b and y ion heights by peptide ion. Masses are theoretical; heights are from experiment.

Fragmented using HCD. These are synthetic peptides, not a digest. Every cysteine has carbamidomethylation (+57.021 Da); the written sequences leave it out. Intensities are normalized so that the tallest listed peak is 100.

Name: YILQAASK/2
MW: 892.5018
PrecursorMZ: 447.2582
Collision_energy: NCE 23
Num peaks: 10
234.145 2 y(2)
277.155 29 b(2)
305.182 2 y(3)
309.184 3 y(6)(2+)
365.727 1 y(7)(2+)
376.219 5 y(4)
390.239 2 b(3)
504.278 10 y(5)
617.362 100 y(6)
730.446 9 y(7)

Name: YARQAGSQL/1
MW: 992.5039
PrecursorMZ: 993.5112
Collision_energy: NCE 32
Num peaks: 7
235.108 17 b(2)
391.209 100 b(3)
519.267 33 b(4)
603.310 25 y(6)
734.358 22 b(7)
759.411 16 y(7)
862.417 46 b(8)

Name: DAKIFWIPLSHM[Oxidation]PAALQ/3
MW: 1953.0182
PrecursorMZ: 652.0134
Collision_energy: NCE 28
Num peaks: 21
147.076 81 y(1)
187.071 1 b(2)
260.160 23 y(2)
315.166 8 b(3)
331.198 2 y(3)
381.203 6 b(6)(2+)
428.250 18 b(4)
437.745 6 b(7)(2+)
486.271 2 b(8)(2+)
499.287 3 y(5)
540.779 11 y(10)(2+)
575.319 16 b(5)
654.859 3 b(11)(2+)
728.376 20 b(12)(2+)
761.398 50 b(6)
776.903 2 b(13)(2+)
812.421 24 b(14)(2+)
847.940 100 b(15)(2+)
874.482 38 b(7)
904.482 39 b(16)(2+)
1080.551 12 y(10)

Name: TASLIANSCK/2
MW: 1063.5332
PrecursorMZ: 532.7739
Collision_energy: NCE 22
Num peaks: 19
147.113 4 y(1)
173.092 75 b(2)
260.124 26 b(3)
307.143 3 y(2)
346.673 5 y(6)(2+)
373.208 29 b(4)
394.175 8 y(3)
403.215 2 y(7)(2+)
446.731 26 y(8)(2+)
482.250 4 y(9)(2+)
486.292 24 b(5)
508.218 26 y(4)
557.329 6 b(6)
579.255 100 y(5)
671.372 1 b(7)
692.340 80 y(6)
805.424 22 y(7)
892.456 91 y(8)
963.493 3 y(9)